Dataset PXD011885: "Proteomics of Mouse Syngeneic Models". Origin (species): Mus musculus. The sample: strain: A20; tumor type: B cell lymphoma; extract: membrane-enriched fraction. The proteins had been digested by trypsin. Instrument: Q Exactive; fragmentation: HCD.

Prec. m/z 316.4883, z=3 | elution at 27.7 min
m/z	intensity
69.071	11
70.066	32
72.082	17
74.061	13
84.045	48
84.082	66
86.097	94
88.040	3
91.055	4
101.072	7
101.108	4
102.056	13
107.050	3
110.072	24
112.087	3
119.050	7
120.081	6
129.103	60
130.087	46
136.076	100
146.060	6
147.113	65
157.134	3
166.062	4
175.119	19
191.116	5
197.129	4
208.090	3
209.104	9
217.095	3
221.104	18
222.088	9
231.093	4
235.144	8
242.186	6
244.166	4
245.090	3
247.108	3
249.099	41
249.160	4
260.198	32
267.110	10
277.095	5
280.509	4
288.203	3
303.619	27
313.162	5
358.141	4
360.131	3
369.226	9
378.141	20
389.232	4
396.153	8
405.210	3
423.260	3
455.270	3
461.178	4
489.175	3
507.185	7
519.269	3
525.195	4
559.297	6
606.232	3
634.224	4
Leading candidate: EHEEYLK
How sure: good, 95%
Mods: none | Chemical formula: C42H62N10O15 | Calculated mass: 946.4396 Da | Intensity explained: 69% | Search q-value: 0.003 | Protein match: DDRGK domain-containing protein 1 (Ddrgk1, Q80WW9) | Location: 186-192 | Protein's organism: Mus musculus | Precursor neutral mass: 946.443 Da
Peak annotations: y1^2 (74.061), immonium E-18 (84.045), immonium K-17 (84.082), immonium L/I (86.097), immonium K (101.108), a1 (102.056), immonium H (110.072), y1-18 (129.103), y1-17 (130.087), immonium Y (136.076), y1 (147.113), y2-18 (242.186), b2-18 (249.099), y2 (260.198), b2 (267.110), b3-18 (378.141), b3 (396.153), y3 (423.260), b4-18 (507.185), b4 (525.195)